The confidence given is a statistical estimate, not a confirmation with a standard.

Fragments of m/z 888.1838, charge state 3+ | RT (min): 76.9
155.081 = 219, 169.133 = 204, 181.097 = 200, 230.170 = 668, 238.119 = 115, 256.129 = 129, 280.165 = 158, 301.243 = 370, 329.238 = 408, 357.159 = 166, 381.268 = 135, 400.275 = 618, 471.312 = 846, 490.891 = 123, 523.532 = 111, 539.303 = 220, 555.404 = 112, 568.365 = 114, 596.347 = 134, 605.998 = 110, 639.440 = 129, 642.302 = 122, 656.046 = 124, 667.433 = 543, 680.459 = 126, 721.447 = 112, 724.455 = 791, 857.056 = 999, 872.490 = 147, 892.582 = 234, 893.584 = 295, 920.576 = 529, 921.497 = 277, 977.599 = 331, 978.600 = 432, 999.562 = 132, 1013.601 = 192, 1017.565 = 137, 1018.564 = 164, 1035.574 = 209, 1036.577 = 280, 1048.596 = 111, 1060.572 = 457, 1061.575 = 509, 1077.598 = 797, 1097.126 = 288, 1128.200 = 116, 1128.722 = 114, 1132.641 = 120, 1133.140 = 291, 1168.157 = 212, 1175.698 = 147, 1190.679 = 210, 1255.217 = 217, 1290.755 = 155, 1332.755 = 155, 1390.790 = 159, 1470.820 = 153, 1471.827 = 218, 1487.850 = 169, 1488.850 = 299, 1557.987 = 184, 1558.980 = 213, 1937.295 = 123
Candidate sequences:
1. (+229.16)-VAAPVGPVGPTPTVLPMGAPVPRPR: 0.99
Modified residues: a TMT 6/10/11-plex tag on the N-terminus
Molecular formula: C119[13C]4H205N32[15N]O30S
Precursor mass error: -2.2 ppm
Bond coverage: 13 of 24
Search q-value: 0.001
From protein: Splicing factor 3B subunit 2 (SF3B2, Q13435)
Protein positions: 223-247
Taxon: Homo sapiens
Precursor neutral mass: 2661.530 Da
What each peak is:
155.081 → GP internal
230.170 → intact tag
238.119 → GPT-H2O internal
256.129 → GPT internal
301.243 → a1
329.238 → b1
357.159 → PMGA internal
400.275 → b2
471.312 → b3
539.303 → y10(2+)
568.365 → b4
639.440 → a5
667.433 → b5
721.447 → y6
724.455 → b6
892.582 → a8
920.576 → b8
977.599 → b9
1060.572 → y10-NH3
1061.575 → y10-NH3 13C
1077.598 → y10
1175.698 → b11
1190.679 → y11
1390.790 → y13
1470.820 → y14-NH3
1471.827 → y14-NH3 13C
1487.850 → y14
1488.850 → y14 13C

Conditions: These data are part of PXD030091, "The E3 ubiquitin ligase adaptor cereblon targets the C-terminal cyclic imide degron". The study's record names Homo sapiens and Bos taurus. Sample conditions: strain: MM.1S; material: cells. The digesting enzyme was trypsin. MS2 spectra: HCD, acquired on Orbitrap Fusion Lumos.